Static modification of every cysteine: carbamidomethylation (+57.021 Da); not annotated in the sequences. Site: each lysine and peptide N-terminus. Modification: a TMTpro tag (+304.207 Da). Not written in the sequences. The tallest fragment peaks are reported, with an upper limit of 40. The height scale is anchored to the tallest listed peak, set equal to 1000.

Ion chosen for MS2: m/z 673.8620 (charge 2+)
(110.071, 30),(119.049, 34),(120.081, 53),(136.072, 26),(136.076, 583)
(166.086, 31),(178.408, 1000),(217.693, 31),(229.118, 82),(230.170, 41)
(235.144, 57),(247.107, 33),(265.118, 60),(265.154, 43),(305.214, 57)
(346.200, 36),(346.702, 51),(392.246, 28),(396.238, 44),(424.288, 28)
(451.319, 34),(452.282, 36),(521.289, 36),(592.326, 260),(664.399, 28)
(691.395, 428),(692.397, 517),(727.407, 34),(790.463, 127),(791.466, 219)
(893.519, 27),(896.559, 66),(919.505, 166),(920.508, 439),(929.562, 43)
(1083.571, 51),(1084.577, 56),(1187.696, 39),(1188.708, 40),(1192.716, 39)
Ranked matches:
#1 SEAVVEYVF | 99%
Modifications: only the fixed ones | Monoisotopic mass: 1345.7090 Da | Bond coverage: 8 of 8 | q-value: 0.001 | Protein: Staphylococcal nuclease domain-containing protein 1 (SND1, Q7KZF4) | Position in protein: 527-535 | Specificity: one end was not made by the enzyme | Stretches of unproven order: none
Fragment annotation: 166.086: y1+, 265.154: y2+, 392.246: b1+, 521.289: b2+, 592.326: b3+, 691.395: b4+, 790.463: b5+, 919.505: b6+, 120.081: immonium F, 136.076: immonium Y, 305.214: cleaved tag

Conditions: The biological source of the sample is Homo sapiens. Proteins were subjected to digestion with trypsin. Spectra from Orbitrap Fusion Lumos, fragmentation method HCD.